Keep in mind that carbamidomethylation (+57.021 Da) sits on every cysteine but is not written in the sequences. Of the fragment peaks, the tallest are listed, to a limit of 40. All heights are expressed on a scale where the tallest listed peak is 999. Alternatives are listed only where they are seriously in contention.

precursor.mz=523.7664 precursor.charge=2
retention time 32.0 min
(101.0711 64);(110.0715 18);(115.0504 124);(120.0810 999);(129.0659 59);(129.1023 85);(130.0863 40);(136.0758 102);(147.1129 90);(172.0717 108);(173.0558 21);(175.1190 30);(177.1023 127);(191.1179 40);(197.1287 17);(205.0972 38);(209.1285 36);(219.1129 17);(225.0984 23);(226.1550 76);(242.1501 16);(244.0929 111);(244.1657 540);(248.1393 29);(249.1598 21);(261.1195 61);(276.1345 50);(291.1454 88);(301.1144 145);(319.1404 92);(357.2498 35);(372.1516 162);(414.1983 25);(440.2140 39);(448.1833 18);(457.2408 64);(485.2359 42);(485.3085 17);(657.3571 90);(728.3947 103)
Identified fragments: y1 (147.1129), y2 (244.1657), y3 (357.2498), y4 (485.3085), y6 (657.3571), y7 (728.3947), b1 (115.0504), b2 (172.0717), b3 (319.1404), y1-H2O (129.1023), y1-NH3 (130.0863), y2-H2O (226.1550), a3 (291.1454), internal AG (129.0659), internal GD (173.0558), internal GF-CO (177.1023), internal FA-CO (191.1179), internal GF (205.0972), internal FA (219.1129), internal QI (242.1501), internal DQ (244.0929), internal GFA (276.1345), internal GDQ (301.1144), internal AGDQ (372.1516), internal GDQI (414.1983), immonium Q (101.0711), immonium F (120.0810)
Call: (+43.01)-AGFAGDQIPK (99%)
PTMs: carbamylation on the N-terminus
Elemental formula: C46H71N13O15
Calculated monoisotopic mass: 1045.5193 Da
Share of listed intensity explained: 87%
Bonds covered: 8 of 9
Observed mass: 1045.518 Da
Order not shown by the fragments: G5-D6

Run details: The specimen is from Homo sapiens. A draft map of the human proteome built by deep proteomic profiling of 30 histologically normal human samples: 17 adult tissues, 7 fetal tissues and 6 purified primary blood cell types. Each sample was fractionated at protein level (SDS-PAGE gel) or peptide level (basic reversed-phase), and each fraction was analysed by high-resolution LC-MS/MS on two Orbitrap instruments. Recorded for this sample: clinical group: histologically normal; time: adult; material: monocytes; extract: basic reversed-phase peptide fractionation; method: basic reversed-phase fractionation, LTQ Orbitrap Velos; fraction: 21. The protein sample was treated with trypsin for digestion. The fragments were produced by HCD.